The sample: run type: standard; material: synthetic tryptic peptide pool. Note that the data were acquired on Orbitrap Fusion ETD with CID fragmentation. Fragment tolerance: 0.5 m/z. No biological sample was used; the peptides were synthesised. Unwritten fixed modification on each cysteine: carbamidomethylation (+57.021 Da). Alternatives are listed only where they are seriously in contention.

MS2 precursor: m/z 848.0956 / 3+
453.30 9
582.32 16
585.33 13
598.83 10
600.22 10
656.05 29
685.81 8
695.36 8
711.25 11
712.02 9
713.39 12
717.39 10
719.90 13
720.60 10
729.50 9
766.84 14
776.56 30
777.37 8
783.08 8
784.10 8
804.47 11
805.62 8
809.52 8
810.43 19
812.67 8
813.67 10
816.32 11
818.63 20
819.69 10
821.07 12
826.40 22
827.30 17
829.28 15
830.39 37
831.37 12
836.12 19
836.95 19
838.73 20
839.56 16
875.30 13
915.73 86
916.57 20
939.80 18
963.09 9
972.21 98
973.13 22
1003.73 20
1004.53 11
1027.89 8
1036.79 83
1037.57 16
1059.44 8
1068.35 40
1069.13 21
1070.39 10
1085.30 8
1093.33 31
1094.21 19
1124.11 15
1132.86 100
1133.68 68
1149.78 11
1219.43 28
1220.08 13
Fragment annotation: 729.50 is y6, 598.83 is y10(2+), 656.05 is y11(2+), 719.90 is y12(2+), 776.56 is y13(2+), 915.73 is y15(2+), 972.21 is y16(2+), 1036.79 is y17(2+), 1093.33 is y18(2+), 1149.78 is y19(2+), 600.22 is b5, 713.39 is b6, 453.30 is b4-H2O, 582.32 is b5-H2O, 695.36 is b6-H2O, 826.40 is b7-H2O
Match: EDLLELMM[+15.9949]LQNAQMHQLLLSR - 0.80 or EDLLELM[+15.9949]MLQNAQMHQLLLSR - 0.05